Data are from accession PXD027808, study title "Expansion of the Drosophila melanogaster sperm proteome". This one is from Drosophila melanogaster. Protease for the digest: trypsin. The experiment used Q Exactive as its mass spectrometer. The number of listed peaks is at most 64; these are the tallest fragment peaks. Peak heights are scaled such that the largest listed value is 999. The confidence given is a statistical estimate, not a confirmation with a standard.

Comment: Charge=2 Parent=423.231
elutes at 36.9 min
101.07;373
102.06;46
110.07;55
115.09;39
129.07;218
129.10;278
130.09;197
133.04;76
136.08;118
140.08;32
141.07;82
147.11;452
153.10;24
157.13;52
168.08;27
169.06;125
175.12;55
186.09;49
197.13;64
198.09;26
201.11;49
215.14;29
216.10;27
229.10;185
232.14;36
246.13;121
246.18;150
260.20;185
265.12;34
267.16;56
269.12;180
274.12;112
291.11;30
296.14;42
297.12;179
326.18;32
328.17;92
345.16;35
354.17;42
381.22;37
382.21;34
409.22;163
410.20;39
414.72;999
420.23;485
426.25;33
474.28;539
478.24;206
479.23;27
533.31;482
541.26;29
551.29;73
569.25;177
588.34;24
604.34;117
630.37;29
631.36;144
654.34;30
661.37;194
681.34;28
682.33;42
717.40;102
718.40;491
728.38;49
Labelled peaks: 147.11 y1 +K, 246.18 y2 +V, 474.28 y4 +PM, 630.37 y6 +GV, 717.40 y7 +S, 129.07 b2 +GA, 216.10 b3 +S, 129.10 y1-H2O, 130.09 y1-NH3, 198.09 b3-H2O, 354.17 b5-H2O, 681.34 b8-H2O, 101.07 a2, 414.72 parent-NH3 2+, 328.17 VPM internal
Suggested sequence: GASGVPMVK
Posterior probability: 0.98
Monoisotopic mass: 844.4477 Da | From protein: LP24076p (nis, Q9VQ22) | Position in protein: 619-627 | Order not fixed by the main ion series: G1-A2, G4-V5, P6-M7